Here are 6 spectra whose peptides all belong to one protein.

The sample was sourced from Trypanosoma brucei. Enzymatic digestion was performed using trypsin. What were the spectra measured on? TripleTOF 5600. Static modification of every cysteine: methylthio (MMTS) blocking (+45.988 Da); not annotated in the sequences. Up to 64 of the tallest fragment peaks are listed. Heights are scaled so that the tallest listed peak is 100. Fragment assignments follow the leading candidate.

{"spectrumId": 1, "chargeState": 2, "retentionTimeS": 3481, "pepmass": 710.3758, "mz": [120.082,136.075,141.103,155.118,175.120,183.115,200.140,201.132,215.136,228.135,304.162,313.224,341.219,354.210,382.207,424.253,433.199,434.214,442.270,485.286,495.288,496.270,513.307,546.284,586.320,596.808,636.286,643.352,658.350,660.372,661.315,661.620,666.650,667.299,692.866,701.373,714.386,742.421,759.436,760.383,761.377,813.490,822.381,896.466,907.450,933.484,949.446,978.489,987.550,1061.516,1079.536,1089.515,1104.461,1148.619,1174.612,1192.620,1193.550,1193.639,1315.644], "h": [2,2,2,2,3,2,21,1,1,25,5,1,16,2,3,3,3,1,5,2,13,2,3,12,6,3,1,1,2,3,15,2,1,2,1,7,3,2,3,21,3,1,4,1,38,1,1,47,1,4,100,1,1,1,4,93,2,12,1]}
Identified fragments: {"y1 +R": 175.120, "y2 +E": 304.162, "y3 +E": 433.199, "y4 +L": 546.284, "y5 +D": 661.315, "y6 +V": 760.383, "y7 +F": 907.450, "y8 +A": 978.489, "y9 +T": 1079.536, "y10 +L": 1192.620, "y10^2": 596.808, "b2 +NI": 228.135, "b3 +L": 341.219, "b4 +T": 442.270, "b5 +A": 513.307, "b6 +F": 660.372, "b7 +V": 759.436, "b9 +DL": 987.550, "y9-18": 1061.516, "y10-18": 1174.612, "b4-18": 424.253, "b5-18": 495.288, "b5-17": 496.270, "b6-17": 643.352, "b7-17": 742.421, "a2": 200.140, "a3": 313.224, "precursor-18^2": 701.373, "int(LT)": 215.136, "imm. F": 120.082, "y6+i": 761.377, "y10+i": 1193.639}
Likeliest peptide: NILTAFVDLEER
Certainty: 99%

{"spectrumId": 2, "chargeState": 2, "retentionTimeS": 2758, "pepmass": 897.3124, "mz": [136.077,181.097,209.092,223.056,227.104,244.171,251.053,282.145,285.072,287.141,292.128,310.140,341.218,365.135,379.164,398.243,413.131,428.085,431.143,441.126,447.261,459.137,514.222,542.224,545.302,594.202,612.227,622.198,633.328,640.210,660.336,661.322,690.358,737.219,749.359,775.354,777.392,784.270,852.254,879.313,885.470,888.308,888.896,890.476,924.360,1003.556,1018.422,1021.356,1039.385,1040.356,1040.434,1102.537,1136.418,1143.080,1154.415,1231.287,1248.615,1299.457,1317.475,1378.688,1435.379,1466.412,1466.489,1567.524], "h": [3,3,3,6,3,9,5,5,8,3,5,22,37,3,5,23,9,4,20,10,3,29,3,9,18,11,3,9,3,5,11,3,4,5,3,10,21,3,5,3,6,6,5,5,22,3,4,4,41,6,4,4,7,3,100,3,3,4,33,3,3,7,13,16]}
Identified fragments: {"y2 +PK": 244.171, "y3 +P": 341.218, "y4 +G": 398.243, "y5 +F": 545.302, "y6 +D": 660.336, "y7 +D": 775.354, "y8 +C": 924.360, "y9 +D": 1039.385, "y10 +D": 1154.415, "y11 +Y": 1317.475, "y12 +C": 1466.489, "y13 +T": 1567.524, "y13^2": 784.270, "b2 +EP": 227.104, "b5 +TCY": 640.210, "y9-18": 1021.356, "y10-18": 1136.418, "y11-18": 1299.457, "b2-18": 209.092, "b3-18": 310.140, "b4-18": 459.137, "b5-18": 622.198, "b6-18": 737.219, "b7-18": 852.254, "b10-18": 1231.287, "b12-18": 1435.379, "precursor-18^2": 888.308, "int(TC-28)": 223.056, "int(TC)": 251.053, "imm. Y": 136.077}
Likeliest peptide: EPTCYDDCDDFGPPK
Certainty: 99%

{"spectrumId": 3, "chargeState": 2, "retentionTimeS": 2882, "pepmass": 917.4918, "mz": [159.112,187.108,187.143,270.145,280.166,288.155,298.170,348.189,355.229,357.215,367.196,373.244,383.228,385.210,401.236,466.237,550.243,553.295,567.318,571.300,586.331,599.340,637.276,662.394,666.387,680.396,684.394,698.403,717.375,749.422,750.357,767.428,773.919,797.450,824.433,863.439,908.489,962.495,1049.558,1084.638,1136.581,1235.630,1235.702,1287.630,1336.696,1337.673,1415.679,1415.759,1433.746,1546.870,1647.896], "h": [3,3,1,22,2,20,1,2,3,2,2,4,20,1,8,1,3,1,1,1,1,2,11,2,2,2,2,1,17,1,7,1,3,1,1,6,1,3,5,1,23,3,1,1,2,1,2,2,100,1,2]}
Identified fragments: {"y4": 348.189, "y6 +SD": 550.243, "y7 +S": 637.276, "y8 +L": 750.357, "y9 +L": 863.439, "y10 +V": 962.495, "y11 +S": 1049.558, "y12 +S": 1136.581, "y13 +V": 1235.630, "y14 +T": 1336.696, "y15 +P": 1433.746, "y15^2": 717.375, "y16 +I": 1546.870, "y16^2": 773.919, "y17 +T": 1647.896, "y17^2": 824.433, "b2 +SV": 187.108, "b3 +T": 288.155, "b4 +I": 401.236, "b6 +PT": 599.340, "b7 +V": 698.403, "b11": 1084.638, "y15-18": 1415.759, "b3-18": 270.145, "b4-18": 383.228, "b7-18": 680.396, "b8-18": 767.428, "a2": 159.112, "a4": 373.244, "precursor-18^2": 908.489, "int(PTV-18)": 280.166, "int(PTV)": 298.170, "int(PTVS)": 385.210, "int(PTVSSV)": 571.300}
Likeliest peptide: SVTIPTVSSVLLSSDGGSK
Certainty: 99%

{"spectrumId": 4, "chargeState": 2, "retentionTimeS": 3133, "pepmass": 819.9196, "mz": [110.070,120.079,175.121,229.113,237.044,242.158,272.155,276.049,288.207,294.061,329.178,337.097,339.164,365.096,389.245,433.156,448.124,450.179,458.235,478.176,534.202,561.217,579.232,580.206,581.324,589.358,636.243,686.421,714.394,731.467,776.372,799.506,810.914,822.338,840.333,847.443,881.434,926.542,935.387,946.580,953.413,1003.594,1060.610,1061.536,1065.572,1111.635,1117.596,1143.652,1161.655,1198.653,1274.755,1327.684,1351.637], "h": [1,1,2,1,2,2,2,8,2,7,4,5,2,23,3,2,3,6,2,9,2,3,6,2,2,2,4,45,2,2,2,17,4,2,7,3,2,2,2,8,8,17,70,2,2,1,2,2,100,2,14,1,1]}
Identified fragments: {"y1 +R": 175.121, "y2 +L": 288.207, "y3 +T": 389.245, "y5 +SL": 589.358, "y6 +P": 686.421, "y7 +L": 799.506, "y8 +F": 946.580, "y9 +G": 1003.594, "y10 +G": 1060.610, "y11 +T": 1161.655, "y11^2": 581.324, "y12 +I": 1274.755, "b2 +CS": 237.044, "b3 +G": 294.061, "b4 +A": 365.096, "b5 +I": 478.176, "b6 +T": 579.232, "b7 +G": 636.243, "b9 +GF": 840.333, "b10 +L": 953.413, "b14": 1351.637, "y11-18": 1143.652, "b3-18": 276.049, "b6-18": 561.217, "b9-18": 822.338, "b10-18": 935.387, "a4": 337.097, "a5": 450.179, "precursor-18^2": 810.914, "int(SGAI)": 329.178, "imm. F": 120.079}
Likeliest peptide: CSGAITGGFLPSLTLR
Certainty: 99%

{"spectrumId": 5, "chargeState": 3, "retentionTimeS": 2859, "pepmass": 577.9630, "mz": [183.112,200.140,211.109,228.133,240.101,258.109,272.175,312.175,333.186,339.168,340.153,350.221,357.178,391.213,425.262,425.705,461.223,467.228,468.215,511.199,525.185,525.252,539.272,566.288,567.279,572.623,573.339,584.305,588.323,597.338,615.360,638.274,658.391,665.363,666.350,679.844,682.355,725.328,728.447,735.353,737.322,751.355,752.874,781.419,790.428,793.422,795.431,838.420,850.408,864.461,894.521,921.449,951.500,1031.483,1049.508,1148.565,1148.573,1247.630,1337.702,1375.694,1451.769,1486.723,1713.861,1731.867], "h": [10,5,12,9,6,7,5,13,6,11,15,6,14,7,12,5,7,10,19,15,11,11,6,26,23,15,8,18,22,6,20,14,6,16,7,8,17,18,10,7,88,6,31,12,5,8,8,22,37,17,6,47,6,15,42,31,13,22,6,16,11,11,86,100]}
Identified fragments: {"y2 +HR": 312.175, "y3 +L": 425.262, "y4 +Y": 588.323, "y5 +C": 737.322, "y6 +I": 850.408, "y6^2": 425.705, "y7 +A": 921.449, "y7^2": 461.223, "y8 +Q": 1049.508, "y8^2": 525.252, "y9 +V": 1148.573, "y10 +V": 1247.630, "y11 +Q": 1375.694, "y12^2 +E": 752.874, "b2 +QV": 228.133, "b3 +E": 357.178, "b5 +QV": 584.305, "y11-17^2": 679.844, "y12-18": 1486.723, "b2-17": 211.109, "b3-18": 339.168, "b3-17": 340.153, "b4-18": 467.228, "b4-17": 468.215, "b5-18": 566.288, "b5-17": 567.279, "b6-18": 665.363, "b6-17": 666.350, "b7-18": 793.422, "b8-18": 864.461, "a2": 200.140, "precursor": 1731.867, "int(EQ-18)": 240.101, "int(EQ)": 258.109}
Likeliest peptide: QVEQVVQAICYLHR
Certainty: 99%

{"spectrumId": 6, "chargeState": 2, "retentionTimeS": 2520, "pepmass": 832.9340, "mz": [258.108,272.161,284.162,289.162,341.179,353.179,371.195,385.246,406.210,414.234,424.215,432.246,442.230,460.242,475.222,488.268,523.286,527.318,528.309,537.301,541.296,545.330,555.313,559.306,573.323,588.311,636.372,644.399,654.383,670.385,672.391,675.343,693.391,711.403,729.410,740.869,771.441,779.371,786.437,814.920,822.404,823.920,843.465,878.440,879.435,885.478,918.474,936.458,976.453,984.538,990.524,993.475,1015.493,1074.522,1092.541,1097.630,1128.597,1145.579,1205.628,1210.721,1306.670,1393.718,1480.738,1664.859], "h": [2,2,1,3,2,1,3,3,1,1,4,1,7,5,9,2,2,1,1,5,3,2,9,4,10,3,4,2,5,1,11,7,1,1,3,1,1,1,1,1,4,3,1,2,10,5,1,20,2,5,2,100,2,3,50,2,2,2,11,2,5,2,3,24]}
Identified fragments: {"y2 +NR": 289.162, "y4 +GE": 475.222, "y5 +L": 588.311, "y6 +S": 675.343, "y7 +F": 822.404, "y8 +G": 879.435, "y9 +G": 936.458, "y10 +G": 993.475, "y11 +V": 1092.541, "y12 +L": 1205.628, "y13 +T": 1306.670, "y14 +S": 1393.718, "y15 +S": 1480.738, "y15^2": 740.869, "b3 +ALS": 272.161, "b5 +ST": 460.242, "b6 +L": 573.323, "b7 +V": 672.391, "b8 +G": 729.410, "b9 +G": 786.437, "b10 +G": 843.465, "b11 +F": 990.524, "y10-17": 976.453, "y11-18": 1074.522, "b4-18": 341.179, "b5-18": 442.230, "b6-18": 555.313, "b7-18": 654.383, "b8-18": 711.403, "a5": 432.246, "a6": 545.330, "a7": 644.399, "precursor-18^2": 823.920, "precursor": 1664.859}
Likeliest peptide: ALSSTLVGGGFSLGENR
Certainty: 99%

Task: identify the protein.
Myotubularin phosphatase domain-containing protein (Tb06.3A7.200, Q585F9).